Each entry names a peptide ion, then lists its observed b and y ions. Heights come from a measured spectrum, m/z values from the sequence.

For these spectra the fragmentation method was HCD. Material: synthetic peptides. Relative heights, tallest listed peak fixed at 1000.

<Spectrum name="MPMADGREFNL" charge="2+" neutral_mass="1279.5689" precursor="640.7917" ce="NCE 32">
<MZ>132.102 229.101 246.145 360.141 368.193 575.271 735.378 850.405 921.442 1035.439 1052.483 1149.536</MZ>
<ab>172 268 52 214 40 581 479 416 1000 92 881 502</ab>
<ion>"y1" "b2" "y2" "b3" "y6^2" "y10^2" "y6" "y7" "y8" "b9" "y9" "y10"</ion>
</Spectrum>

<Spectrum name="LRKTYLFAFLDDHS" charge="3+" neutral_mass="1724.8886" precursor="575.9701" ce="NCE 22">
<MZ>106.050 243.109 270.192 293.627 331.703 358.136 367.161 388.245 398.287 402.680 461.779 473.163 476.214 497.298 499.335 532.756 570.832 586.247 627.374 662.398 684.887 733.315 742.401 775.482 804.352 922.551 951.421 993.588</MZ>
<ab>30 86 59 18 22 239 142 454 18 83 866 329 187 1000 19 37 575 637 241 74 327 783 178 211 592 92 245 71</ab>
<ion>"y1" "y2" "b2" "y5^2" "b5^2" "y3" "y6^2" "b6^2" "b3" "y7^2" "b7^2" "y4" "y8^2" "b8^2" "b4" "y9^2" "b9^2" "y5" "b10^2" "b5" "b11^2" "y6" "b12^2" "b6" "y7" "b7" "y8" "b8"</ion>
</Spectrum>

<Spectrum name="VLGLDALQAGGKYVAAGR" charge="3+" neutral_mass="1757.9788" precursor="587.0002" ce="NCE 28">
<MZ>175.119 213.160 232.140 270.181 303.178 374.215 383.265 411.235 439.746 473.283 475.264 498.292 539.294 569.329 595.836 631.354 636.346 688.868 745.410 764.430 764.441 773.920 821.463 830.462 878.484 949.521 1077.580 1190.664 1376.728</MZ>
<ab>7 161 11 80 12 29 7 2 5 20 16 4 42 4 65 102 34 249 71 8 8 1000 26 136 78 81 57 10 2</ab>
<ion>"y1" "b2" "y2" "b3" "y3" "y4" "b4" "y8^2" "y9^2" "y5" "y10^2" "b5" "y11^2" "b6" "y12^2" "y13^2" "y6" "y14^2" "y15^2" "b16^2" "y7" "y16^2" "y8" "y17^2" "y9" "y10" "y11" "y12" "y14"</ion>
</Spectrum>

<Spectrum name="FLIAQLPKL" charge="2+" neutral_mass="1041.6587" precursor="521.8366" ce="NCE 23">
<MZ>132.102 260.197 261.160 299.700 357.250 374.244 391.760 445.281 448.302 456.289 470.334 573.340 598.392 669.429 686.424 782.513 895.598 911.571</MZ>
<ab>8 32 621 6 211 109 105 38 22 10 69 44 110 449 67 1000 70 5</ab>
<ion>"y1" "y2" "b2" "y5^2" "y3" "b3" "y7^2" "b4" "y8^2" "b8^2" "y4" "b5" "y5" "y6" "b6" "y7" "y8" "b8"</ion>
</Spectrum>

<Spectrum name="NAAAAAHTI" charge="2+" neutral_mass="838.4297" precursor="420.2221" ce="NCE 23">
<MZ>132.102 186.087 233.150 257.124 292.164 304.151 327.682 328.162 354.675 363.201 370.208 399.199 441.246 470.236 512.283 583.320 607.295 654.357 708.342 725.394</MZ>
<ab>6 676 28 333 27 4 23 85 10 36 105 20 118 10 293 689 11 1000 7 70</ab>
<ion>"y1" "b2" "y2" "b3" "y6^2" "b7^2" "y7^2" "b4" "b8^2" "y8^2" "y3" "b5" "y4" "b6" "y5" "y6" "b7" "y7" "b8" "y8"</ion>
</Spectrum>

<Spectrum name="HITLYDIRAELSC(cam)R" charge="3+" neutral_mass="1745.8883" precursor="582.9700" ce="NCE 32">
<MZ>175.119 251.150 352.198 422.182 446.227 465.282 502.769 535.266 560.282 606.822 628.345 641.814 664.308 698.356 735.345 743.372 748.880 805.422</MZ>
<ab>33 264 28 12 15 15 1000 30 11 3 13 29 12 66 52 117 928 332</ab>
<ion>"y1" "b2" "b3" "y3" "y7^2" "b4" "y8^2" "y4" "y9^2" "b10^2" "b5" "y10^2" "y5" "y11^2" "y6" "b6" "y12^2" "y13^2"</ion>
</Spectrum>

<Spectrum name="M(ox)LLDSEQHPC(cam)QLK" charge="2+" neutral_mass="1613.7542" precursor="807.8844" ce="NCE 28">
<MZ>147.113 260.197 261.127 374.211 489.238 548.286 563.769 645.339 677.825 782.398 910.456 970.430 1039.499 1126.531 1241.558 1354.642</MZ>
<ab>150 150 609 452 189 57 63 1000 156 194 62 146 38 204 229 146</ab>
<ion>"y1" "y2" "b2" "b3" "b4" "y4" "y9^2" "y5" "y11^2" "y6" "y7" "b8" "y8" "y9" "y10" "y11"</ion>
</Spectrum>

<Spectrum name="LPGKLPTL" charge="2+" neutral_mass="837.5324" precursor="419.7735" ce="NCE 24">
<MZ>132.102 211.144 233.150 268.166 303.702 330.202 354.226 363.231 396.261 443.286 509.345 571.381 606.397 628.403 707.445 725.456</MZ>
<ab>17 31 6 1 3 34 54 1000 31 9 9 3 3 97 18 156</ab>
<ion>"y1" "b2" "y2" "b3" "b6^2" "y3" "b7^2" "y7^2" "b4" "y4" "b5" "y5" "b6" "y6" "b7" "y7"</ion>
</Spectrum>

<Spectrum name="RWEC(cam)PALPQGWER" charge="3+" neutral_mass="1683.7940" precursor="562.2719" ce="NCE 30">
<MZ>175.119 316.634 365.160 386.690 400.679 443.233 472.230 547.262 632.261 675.321 772.374 800.351 885.458 913.435</MZ>
<ab>55 79 71 375 56 12 35 141 339 126 1000 438 226 236</ab>
<ion>"y1" "b4^2" "b5^2" "y6^2" "b6^2" "y7^2" "b3" "y4" "b4" "y5" "y6" "b6" "y7" "b7"</ion>
</Spectrum>

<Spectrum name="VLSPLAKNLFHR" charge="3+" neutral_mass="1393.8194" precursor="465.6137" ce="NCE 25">
<MZ>156.593 175.119 213.160 230.127 286.669 300.192 312.178 343.690 397.245 407.738 412.255 443.256 459.246 468.797 499.798 510.329 548.325 572.330 581.366 591.841 648.383 686.373 709.461 814.468 823.504 885.505 936.588 998.589 1095.642</MZ>
<ab>1 24 155 2 1 36 18 4 1 6 1 27 30 1 41 1 315 19 1 1000 208 35 1 20 2 23 1 6 3</ab>
<ion>"y2^2" "y1" "b2" "y3^2" "y4^2" "b3" "y2" "y5^2" "b4" "y6^2" "b8^2" "y7^2" "y3" "b9^2" "y8^2" "b5" "y9^2" "y4" "b6" "y10^2" "y11^2" "y5" "b7" "y6" "b8" "y7" "b9" "y8" "y9"</ion>
</Spectrum>

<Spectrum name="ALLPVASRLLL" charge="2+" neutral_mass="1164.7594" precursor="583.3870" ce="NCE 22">
<MZ>132.102 185.128 245.186 298.213 358.270 386.258 395.265 404.756 434.784 461.298 491.326 494.334 514.371 517.840 565.371 601.403 652.403 672.440 771.509 808.504 868.561 921.588 981.646 1034.672</MZ>
<ab>10 193 24 229 5 2 8 18 1000 51 292 13 10 85 16 30 4 52 24 15 637 57 35 14</ab>
<ion>"y1" "b2" "y2" "b3" "y3" "y7^2" "b4" "b8^2" "y8^2" "b9^2" "y9^2" "b5" "y4" "b10^2" "b6" "y5" "b7" "y6" "y7" "b8" "y8" "b9" "y9" "b10"</ion>
</Spectrum>

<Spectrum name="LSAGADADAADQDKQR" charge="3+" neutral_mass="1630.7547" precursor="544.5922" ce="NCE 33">
<MZ>175.119 201.123 303.178 431.272 466.233 559.265 616.779 652.297 680.808 716.327 759.843 789.385 860.422 931.459 1046.486</MZ>
<ab>235 339 143 213 128 390 308 385 804 1000 592 394 309 285 280</ab>
<ion>"y1" "b2" "y2" "y3" "y8^2" "y10^2" "y11^2" "y12^2" "y13^2" "y14^2" "y15^2" "y6" "y7" "y8" "y9"</ion>
</Spectrum>

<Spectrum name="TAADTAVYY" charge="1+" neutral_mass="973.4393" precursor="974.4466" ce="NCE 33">
<MZ>173.092 182.081 244.129 345.145 359.156 460.204 531.241 630.309 793.373</MZ>
<ab>688 26 268 201 1000 282 794 149 19</ab>
<ion>"b2" "y1" "b3" "y2" "b4" "b5" "b6" "b7" "b8"</ion>
</Spectrum>